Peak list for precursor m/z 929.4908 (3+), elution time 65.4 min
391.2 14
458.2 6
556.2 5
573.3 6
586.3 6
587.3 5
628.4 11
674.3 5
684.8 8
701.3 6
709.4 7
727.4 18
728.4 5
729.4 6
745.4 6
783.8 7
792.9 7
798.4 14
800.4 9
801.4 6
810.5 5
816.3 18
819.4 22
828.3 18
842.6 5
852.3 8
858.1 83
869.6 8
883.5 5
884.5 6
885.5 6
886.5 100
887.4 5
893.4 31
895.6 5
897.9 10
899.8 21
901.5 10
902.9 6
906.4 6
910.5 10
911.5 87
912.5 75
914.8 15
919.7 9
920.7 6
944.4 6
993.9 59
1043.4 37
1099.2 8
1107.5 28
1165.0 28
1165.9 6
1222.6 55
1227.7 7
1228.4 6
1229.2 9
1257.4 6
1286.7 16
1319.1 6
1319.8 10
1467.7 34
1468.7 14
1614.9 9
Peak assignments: 458.2 -> b(4)+ | 556.2 -> b(5)-NH3+ | 573.3 -> b(5)+ | 701.3 -> b(6)+ | 792.9 -> y(14)++ | 800.4 -> b(7)+ | 819.4 -> y(15)-H2O++ | 828.3 -> y(15)++ | 852.3 -> b(16)++ or y(23)-H2O+++ | 858.1 -> y(23)+++ | 893.4 -> y(16)++ | 919.7 -> y(17)-H2O++ | 993.9 -> y(18)++ | 1043.4 -> y(19)++ | 1107.5 -> y(20)++ | 1165.0 -> y(21)++ | 1222.6 -> y(22)++ | 1257.4 -> b(23)++ | 1286.7 -> y(23)++ | 1614.9 -> b(15)-H2O+
Top hit: TLKDDQVMAEAQ[+0.9840]TTVASVLQRPEVR, 0.70; TLKDDQVMAEAQTTVASVLQ[+0.9840]RPEVR, 0.20
Source protein: Carboxymethylenebutenolidase (BAE27_15515, Q0PL53) | Position in protein: 83-107 | Observed mass: 2785.451 Da

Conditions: The sample was taken from Acidithiobacillus caldus. Digest: trypsin. Peptides were fragmented with CID and the spectra were recorded on LTQ Orbitrap Elite. Fragment m/z values are accurate only to about 0.5.